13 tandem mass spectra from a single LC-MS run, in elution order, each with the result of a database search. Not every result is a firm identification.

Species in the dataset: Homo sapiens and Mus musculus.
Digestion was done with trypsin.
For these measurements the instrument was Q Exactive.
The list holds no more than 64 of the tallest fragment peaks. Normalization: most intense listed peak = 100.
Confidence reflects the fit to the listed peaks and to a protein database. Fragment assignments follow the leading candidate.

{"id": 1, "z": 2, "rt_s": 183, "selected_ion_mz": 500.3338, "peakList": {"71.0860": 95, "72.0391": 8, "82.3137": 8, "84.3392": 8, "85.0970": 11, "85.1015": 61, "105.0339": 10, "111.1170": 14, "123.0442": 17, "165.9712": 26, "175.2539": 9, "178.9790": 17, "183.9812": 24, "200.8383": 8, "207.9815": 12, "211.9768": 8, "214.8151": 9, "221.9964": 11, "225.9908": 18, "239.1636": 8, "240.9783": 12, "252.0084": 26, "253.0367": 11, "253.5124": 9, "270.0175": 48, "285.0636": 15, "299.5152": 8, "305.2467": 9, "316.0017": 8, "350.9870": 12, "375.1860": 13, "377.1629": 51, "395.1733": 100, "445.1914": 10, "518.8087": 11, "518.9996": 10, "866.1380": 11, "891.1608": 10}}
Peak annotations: none
Best match: unidentified
Neutral mass: 998.653 Da

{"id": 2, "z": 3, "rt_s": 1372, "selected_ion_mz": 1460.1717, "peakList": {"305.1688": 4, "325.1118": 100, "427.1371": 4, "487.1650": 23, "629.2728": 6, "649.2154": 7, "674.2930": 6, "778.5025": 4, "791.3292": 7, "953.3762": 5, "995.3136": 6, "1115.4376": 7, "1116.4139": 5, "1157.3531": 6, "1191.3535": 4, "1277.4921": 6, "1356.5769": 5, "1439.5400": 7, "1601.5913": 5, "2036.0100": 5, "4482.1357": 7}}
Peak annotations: none
Best match: no reliable match
Neutral mass: 4377.493 Da

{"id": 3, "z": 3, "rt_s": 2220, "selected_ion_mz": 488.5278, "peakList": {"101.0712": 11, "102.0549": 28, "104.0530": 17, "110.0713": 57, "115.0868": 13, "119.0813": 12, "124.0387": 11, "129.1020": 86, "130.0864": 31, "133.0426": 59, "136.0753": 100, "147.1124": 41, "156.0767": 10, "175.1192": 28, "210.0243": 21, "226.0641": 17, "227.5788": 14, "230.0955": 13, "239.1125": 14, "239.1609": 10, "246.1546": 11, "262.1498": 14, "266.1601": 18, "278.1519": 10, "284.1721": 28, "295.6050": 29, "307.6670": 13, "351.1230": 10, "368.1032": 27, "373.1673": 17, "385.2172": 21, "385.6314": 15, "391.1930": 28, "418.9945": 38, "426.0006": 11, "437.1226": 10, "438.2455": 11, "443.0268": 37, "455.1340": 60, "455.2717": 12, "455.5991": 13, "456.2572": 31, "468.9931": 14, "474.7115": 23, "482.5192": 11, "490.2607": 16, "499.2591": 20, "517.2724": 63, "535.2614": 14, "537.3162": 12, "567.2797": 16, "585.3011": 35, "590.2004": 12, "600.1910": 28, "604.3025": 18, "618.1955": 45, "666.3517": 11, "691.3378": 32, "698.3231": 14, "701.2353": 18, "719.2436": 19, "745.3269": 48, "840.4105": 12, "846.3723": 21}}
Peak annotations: none
Best match: unidentified
Neutral mass: 1462.562 Da

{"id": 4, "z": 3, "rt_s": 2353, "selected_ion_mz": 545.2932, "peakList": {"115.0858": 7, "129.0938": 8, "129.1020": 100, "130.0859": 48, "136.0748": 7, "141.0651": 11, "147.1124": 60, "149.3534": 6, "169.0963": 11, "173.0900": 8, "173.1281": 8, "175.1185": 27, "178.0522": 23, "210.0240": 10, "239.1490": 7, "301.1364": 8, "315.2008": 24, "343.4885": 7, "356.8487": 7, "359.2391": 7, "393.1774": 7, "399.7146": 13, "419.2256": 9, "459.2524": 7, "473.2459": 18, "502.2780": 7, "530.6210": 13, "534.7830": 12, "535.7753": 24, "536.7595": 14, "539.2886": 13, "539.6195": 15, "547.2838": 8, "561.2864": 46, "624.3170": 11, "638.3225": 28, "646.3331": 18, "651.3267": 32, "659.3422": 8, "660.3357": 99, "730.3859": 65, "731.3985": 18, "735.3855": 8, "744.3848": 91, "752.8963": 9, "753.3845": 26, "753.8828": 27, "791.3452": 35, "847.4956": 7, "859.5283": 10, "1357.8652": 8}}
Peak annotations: none
Best match: unidentified
Neutral mass: 1632.858 Da

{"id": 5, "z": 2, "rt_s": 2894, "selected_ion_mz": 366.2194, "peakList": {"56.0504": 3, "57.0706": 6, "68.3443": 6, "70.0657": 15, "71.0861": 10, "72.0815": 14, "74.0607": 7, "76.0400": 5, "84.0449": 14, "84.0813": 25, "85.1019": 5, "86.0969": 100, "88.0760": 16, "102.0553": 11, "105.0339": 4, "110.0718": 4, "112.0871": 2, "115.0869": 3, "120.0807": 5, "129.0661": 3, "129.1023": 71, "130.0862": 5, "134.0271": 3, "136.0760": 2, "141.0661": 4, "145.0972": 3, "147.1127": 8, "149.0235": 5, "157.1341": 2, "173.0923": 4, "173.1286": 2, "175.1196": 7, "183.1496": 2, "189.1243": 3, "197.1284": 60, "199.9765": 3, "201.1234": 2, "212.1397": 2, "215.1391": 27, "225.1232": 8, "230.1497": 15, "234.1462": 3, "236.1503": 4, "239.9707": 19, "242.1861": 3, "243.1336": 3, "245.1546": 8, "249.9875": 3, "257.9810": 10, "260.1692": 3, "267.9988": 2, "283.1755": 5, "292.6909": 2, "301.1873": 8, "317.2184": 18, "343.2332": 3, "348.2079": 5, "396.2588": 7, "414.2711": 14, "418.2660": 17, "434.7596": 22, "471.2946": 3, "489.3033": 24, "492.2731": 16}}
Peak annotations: {"147.1127": "y1", "418.2660": "y4", "489.3033": "y5", "245.1546": "y5^2", "243.1336": "b2", "129.1023": "y1-H2O", "130.0862": "y1-NH3", "242.1861": "y2-H2O", "201.1234": "y4-NH3^2", "471.2946": "y5-H2O", "236.1503": "y5-H2O^2", "292.6909": "y6-H2O^2", "225.1232": "b2-H2O", "102.0553": "a1", "215.1391": "a2", "84.0449": "Imm-E-H2O", "84.0813": "Imm-K-NH3", "86.0969": "Imm-L/I"}
Best match: ELASALK
Chance of being right: 55%
Runners-up: something unlisted (prob. 45%)
Neutral mass: 730.424 Da

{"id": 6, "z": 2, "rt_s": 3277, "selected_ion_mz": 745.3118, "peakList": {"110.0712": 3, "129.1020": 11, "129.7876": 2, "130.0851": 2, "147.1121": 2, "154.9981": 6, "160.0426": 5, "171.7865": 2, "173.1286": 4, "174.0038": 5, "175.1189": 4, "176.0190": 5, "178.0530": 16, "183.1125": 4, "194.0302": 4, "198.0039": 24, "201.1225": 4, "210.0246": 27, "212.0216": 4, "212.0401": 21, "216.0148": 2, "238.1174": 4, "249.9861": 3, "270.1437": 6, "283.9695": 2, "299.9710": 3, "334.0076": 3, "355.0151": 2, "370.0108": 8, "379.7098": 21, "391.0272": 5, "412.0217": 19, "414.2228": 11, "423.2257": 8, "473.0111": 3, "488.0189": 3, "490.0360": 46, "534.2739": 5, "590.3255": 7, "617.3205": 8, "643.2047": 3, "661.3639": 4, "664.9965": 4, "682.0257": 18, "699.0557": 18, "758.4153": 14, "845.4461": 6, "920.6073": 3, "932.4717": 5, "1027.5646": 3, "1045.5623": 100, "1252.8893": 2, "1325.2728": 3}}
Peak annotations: none
Best match: none found
Neutral mass: 1488.609 Da

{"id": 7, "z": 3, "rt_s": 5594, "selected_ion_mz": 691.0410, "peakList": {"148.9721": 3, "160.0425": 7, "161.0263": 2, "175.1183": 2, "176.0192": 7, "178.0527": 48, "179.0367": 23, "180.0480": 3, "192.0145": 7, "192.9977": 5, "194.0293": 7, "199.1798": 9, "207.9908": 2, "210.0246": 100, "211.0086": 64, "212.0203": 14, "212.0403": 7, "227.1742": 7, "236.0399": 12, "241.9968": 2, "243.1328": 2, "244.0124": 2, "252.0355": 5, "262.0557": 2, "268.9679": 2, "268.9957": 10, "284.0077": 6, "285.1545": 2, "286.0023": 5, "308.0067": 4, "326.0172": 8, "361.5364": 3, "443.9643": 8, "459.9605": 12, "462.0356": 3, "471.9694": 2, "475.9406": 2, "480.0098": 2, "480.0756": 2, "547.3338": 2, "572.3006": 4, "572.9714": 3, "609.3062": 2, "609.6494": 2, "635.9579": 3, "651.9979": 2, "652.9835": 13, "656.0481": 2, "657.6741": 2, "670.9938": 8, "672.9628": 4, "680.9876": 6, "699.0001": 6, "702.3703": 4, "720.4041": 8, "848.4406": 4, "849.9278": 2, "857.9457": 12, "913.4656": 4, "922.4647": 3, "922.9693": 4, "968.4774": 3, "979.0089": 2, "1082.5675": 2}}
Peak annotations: none
Best match: unidentified
Neutral mass: 2070.101 Da

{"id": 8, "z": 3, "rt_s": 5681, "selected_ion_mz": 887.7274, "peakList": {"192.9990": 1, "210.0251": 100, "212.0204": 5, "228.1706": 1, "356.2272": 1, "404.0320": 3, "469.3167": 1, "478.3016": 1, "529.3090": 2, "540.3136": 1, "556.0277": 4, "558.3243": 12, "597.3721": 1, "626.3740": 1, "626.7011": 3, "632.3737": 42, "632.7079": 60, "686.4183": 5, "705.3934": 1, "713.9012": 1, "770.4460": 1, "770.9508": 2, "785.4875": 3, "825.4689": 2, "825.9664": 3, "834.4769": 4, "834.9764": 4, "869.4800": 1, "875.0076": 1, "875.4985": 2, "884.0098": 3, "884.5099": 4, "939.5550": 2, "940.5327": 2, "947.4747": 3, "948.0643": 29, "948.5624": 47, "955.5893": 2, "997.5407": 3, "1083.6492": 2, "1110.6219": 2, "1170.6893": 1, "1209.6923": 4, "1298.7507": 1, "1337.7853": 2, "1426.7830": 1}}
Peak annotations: none
Best match: no reliable match
Neutral mass: 2660.160 Da

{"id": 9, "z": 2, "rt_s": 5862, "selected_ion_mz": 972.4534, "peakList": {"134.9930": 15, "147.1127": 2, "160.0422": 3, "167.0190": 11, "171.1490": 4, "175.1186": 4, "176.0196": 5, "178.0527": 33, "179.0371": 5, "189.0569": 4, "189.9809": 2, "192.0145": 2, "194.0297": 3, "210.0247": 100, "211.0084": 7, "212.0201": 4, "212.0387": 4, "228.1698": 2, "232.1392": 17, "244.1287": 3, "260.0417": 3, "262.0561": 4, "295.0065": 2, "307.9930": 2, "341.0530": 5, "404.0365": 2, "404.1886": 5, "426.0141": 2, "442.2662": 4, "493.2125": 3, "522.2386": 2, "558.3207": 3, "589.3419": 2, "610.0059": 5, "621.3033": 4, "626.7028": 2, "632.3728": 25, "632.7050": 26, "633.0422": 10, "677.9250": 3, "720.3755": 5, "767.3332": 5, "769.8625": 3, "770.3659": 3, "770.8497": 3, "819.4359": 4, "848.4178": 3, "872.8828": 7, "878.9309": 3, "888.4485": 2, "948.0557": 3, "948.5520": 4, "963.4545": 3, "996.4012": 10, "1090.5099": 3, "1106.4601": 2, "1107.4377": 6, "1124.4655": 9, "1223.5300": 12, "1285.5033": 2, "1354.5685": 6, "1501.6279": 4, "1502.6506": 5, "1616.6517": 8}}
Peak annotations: none
Best match: none found
Neutral mass: 1942.892 Da

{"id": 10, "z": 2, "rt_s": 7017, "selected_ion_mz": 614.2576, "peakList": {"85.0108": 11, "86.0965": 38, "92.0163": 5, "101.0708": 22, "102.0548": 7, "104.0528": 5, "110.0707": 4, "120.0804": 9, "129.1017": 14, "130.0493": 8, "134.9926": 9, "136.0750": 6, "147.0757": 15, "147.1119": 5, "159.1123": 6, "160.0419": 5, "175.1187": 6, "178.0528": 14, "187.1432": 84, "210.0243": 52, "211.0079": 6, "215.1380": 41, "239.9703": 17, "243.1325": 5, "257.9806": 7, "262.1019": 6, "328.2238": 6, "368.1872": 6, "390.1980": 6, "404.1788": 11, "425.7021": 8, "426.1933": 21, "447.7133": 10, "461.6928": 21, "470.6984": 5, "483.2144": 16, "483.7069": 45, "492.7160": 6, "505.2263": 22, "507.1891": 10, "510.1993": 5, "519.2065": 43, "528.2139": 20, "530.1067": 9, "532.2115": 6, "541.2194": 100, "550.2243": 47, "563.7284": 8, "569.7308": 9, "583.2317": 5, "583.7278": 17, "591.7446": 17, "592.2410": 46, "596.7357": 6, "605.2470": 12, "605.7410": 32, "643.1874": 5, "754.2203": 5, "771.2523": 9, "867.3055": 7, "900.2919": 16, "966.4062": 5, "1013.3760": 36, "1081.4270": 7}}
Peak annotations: none
Best match: none found
Neutral mass: 1226.501 Da

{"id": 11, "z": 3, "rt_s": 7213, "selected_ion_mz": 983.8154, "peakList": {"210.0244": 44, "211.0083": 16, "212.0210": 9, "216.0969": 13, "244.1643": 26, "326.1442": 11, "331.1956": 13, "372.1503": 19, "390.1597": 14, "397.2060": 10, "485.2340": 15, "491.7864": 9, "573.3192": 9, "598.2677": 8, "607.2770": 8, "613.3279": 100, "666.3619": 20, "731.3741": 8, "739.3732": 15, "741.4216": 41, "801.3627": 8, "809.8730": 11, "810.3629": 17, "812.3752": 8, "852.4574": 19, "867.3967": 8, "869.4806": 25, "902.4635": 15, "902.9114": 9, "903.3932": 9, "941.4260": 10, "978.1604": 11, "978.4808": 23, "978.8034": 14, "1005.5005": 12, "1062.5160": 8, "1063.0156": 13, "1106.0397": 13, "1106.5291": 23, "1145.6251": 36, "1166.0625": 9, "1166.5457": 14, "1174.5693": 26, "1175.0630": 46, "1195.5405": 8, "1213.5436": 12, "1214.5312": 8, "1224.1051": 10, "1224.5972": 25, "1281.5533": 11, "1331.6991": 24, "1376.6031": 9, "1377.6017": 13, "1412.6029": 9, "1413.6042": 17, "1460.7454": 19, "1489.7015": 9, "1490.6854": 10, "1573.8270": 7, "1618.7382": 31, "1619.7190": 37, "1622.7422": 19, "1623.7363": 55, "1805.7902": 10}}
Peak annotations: {"244.1643": "y2", "331.1956": "y3", "613.3279": "y6", "741.4216": "y7", "869.4806": "y8", "491.7864": "y9^2", "1145.6251": "y10", "573.3192": "y10^2", "1331.6991": "y11", "666.3619": "y11^2", "1460.7454": "y12", "1573.8270": "y13", "390.1597": "b4", "739.3732": "b7", "852.4574": "y8-NH3", "372.1503": "b4-H2O", "485.2340": "b5-H2O", "598.2677": "b12-NH3^2"}
Best match: SSQSIVHSNGNTYLEWYLQKPGQSPK as its M+1 isotope
Chance of being right: 90%
Neutral mass: 2948.424 Da (M+1 peak); Residues the ladder does not order: S1-S4, I5-H7, S8-Y13, P21-Q23, P25-K26

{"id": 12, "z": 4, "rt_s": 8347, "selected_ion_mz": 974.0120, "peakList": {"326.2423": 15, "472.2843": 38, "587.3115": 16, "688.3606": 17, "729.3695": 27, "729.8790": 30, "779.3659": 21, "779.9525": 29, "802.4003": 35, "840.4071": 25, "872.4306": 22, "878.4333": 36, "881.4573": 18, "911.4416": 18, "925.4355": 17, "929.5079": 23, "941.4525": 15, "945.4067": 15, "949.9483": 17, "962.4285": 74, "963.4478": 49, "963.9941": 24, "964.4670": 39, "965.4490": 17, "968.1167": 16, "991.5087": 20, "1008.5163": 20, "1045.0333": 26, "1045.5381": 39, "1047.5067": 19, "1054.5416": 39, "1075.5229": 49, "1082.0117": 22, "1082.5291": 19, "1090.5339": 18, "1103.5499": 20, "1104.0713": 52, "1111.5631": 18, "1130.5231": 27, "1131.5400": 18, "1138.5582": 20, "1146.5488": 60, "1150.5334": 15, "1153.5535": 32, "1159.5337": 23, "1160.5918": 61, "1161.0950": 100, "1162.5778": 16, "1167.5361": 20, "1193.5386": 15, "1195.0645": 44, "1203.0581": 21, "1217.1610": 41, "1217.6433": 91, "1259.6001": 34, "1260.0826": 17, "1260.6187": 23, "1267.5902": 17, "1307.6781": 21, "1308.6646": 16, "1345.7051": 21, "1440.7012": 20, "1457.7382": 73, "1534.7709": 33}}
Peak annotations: none
Best match: no confident match
Neutral mass: 3892.019 Da

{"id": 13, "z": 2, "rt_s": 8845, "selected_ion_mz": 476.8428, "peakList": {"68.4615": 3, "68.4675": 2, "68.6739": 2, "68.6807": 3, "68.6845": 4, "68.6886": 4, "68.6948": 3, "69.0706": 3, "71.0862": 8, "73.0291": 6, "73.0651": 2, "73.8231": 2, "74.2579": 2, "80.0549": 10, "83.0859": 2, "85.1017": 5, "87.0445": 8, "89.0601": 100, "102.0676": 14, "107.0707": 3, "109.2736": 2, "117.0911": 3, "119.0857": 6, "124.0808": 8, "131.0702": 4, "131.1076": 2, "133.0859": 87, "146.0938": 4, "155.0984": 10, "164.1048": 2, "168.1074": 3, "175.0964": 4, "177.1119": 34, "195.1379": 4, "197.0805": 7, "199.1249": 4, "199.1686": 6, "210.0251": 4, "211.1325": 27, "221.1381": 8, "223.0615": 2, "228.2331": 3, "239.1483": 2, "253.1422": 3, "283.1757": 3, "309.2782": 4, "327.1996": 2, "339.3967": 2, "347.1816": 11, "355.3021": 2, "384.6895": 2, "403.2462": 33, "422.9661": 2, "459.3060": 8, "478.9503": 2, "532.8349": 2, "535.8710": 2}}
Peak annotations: none
Best match: unidentified
Neutral mass: 951.671 Da